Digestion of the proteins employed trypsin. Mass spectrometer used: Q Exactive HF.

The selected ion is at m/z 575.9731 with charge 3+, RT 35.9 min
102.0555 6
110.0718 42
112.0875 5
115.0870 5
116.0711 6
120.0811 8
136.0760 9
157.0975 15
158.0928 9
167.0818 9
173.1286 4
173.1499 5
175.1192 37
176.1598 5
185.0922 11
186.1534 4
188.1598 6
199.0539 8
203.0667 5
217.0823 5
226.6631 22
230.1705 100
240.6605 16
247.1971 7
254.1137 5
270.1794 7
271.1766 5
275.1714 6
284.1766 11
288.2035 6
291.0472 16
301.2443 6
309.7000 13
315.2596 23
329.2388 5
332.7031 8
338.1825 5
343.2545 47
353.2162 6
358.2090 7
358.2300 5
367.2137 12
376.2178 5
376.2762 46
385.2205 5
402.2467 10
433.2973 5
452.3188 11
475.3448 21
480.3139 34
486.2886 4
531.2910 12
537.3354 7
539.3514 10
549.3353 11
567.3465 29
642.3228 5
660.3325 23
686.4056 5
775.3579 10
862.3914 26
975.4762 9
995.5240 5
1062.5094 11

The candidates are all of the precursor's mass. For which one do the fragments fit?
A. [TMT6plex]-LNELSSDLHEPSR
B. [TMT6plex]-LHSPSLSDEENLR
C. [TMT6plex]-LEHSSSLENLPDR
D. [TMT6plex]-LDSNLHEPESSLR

Option B.

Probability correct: 0.99
Annotated peaks: 102.06 [immonium E], 110.07 [immonium H], 112.09 [immonium R-NH3], 157.10 [int(SP-CO)], 158.09 [y1-NH3], 167.08 [int(SP-H2O)], 175.12 [y1], 185.09 [int(SP)], 203.07 [int(SD)], 230.17 [whole tag], 240.66 [b2 2+], 271.18 [y2-NH3], 275.17 [b3-H2O 2+], 284.18 [b3 2+], 288.20 [y2], 315.26 [a1], 332.70 [b4 2+], 343.25 [b1], 367.21 [b5-H2O 2+], 376.22 [b5 2+], 385.22 [y3-NH3], 402.25 [y3], 452.32 [a2], 480.31 [b2], 531.29 [y4], 539.35 [a3], 549.34 [b3-H2O], 567.35 [b3], 642.32 [y5-H2O], 660.33 [y5], 775.36 [y6], 862.39 [y7], 975.48 [y8], 1062.51 [y9]